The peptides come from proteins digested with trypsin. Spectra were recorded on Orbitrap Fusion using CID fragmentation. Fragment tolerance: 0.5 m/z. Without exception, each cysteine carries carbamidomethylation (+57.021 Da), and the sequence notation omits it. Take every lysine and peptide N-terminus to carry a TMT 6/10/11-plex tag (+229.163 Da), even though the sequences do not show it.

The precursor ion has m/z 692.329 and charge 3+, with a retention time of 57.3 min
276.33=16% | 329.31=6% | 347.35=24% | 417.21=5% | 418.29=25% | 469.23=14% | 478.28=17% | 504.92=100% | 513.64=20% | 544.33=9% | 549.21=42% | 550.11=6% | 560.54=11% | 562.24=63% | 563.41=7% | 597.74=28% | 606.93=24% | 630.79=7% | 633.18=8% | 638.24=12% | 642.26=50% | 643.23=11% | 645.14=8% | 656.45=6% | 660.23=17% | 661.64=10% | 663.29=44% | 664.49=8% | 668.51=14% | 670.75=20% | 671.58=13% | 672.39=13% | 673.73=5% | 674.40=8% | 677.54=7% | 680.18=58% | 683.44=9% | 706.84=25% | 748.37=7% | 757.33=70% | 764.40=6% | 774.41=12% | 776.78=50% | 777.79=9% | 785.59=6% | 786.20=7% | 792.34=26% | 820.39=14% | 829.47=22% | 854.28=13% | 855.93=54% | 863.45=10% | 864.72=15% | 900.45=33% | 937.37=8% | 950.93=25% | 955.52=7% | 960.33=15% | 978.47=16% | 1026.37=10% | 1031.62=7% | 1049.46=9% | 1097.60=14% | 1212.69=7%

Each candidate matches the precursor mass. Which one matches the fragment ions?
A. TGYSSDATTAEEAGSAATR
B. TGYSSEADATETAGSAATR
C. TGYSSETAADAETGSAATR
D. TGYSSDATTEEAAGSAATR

C, TGYSSETAADAETGSAATR.

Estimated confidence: 0.99
Peak labels: 276.33 (y(2) or b(3)^2), 329.31 (y(3)-H2O), 347.35 (y(3)), 418.29 (y(4)), 504.92 (y(5) or b(8)-H2O^2), 544.33 (y(6)-H2O), 549.21 (b(9)^2), 562.24 (y(6)), 563.41 (y(6) isotope), 597.74 (b(10)-H2O^2), 606.93 (b(10)^2), 638.24 (b(4)), 642.26 (b(11)^2), 663.29 (y(7)), 664.49 (y(7) isotope), 706.84 (b(12)^2), 748.37 (b(13)-H2O^2), 757.33 (b(13)^2), 774.41 (y(8)-H2O), 776.78 (b(14)-H2O^2), 792.34 (y(8)), 820.39 (b(15)-H2O^2), 829.47 (b(15)^2), 854.28 (b(6)), 855.93 (b(16)-H2O^2), 863.45 (y(9)), 900.45 (b(17)^2), 937.37 (b(7)-H2O), 950.93 (b(18)^2), 955.52 (b(7)), 978.47 (y(10)), 1026.37 (b(8)), 1049.46 (y(11)), 1097.60 (b(9)), 1212.69 (b(10))